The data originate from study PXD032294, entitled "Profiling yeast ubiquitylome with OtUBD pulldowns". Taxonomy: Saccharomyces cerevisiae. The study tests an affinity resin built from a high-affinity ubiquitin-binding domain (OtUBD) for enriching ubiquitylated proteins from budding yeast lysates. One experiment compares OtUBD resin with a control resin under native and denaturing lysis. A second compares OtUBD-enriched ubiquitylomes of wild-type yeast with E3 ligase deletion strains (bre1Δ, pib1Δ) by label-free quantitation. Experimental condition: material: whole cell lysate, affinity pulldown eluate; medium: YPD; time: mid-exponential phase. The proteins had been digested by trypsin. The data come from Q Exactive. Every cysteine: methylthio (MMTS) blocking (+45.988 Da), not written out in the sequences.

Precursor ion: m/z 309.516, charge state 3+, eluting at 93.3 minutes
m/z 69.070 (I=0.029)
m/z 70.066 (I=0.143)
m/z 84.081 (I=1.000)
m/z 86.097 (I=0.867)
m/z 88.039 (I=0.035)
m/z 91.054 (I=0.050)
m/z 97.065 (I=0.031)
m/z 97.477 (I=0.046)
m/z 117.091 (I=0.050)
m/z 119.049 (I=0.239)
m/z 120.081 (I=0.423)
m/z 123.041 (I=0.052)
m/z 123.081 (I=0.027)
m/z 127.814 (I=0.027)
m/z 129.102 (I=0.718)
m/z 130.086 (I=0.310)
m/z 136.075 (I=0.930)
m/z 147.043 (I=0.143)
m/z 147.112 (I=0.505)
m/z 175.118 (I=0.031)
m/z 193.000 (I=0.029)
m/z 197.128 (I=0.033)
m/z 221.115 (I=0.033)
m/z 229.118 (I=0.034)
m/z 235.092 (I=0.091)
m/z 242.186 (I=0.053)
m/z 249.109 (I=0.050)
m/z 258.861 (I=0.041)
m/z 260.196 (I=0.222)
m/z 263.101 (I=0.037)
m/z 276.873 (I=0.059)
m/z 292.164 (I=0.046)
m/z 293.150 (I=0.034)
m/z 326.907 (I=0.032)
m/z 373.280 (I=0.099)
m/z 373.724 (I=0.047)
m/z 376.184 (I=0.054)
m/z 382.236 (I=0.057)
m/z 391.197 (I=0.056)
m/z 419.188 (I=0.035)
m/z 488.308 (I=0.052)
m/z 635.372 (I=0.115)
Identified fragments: {"147.112": "y1 +K", "260.196": "y2 +L", "373.280": "y3 +L", "488.308": "y4 +D", "635.372": "y5 +F", "382.236": "y6++ +K", "292.164": "b2 +YK", "129.102": "y1-H2O", "130.086": "y1-NH3", "242.186": "y2-H2O", "373.724": "y6-NH3++", "229.118": "int(DL)", "263.101": "int(FD)", "376.184": "int(FDL)", "391.197": "int(KFD)", "84.081": "imm. K-NH3", "86.097": "imm. L/I", "88.039": "imm. D", "120.081": "imm. F", "136.075": "imm. Y"}
Call: YKFDLLK
Assignment confidence: secure
Lower-ranked matches: nothing close
Mods: none
Formula: C46H71N9O11
Monoisotopic mass: 925.5273 Da
Share of listed intensity explained: 81%
Backbone bonds with an ion: 6 of 6
From protein: Trafficking protein particle complex II-specific subunit 130 (TRS130, Q03660)
Residues: 387-393
Order not fixed by the main ion series: none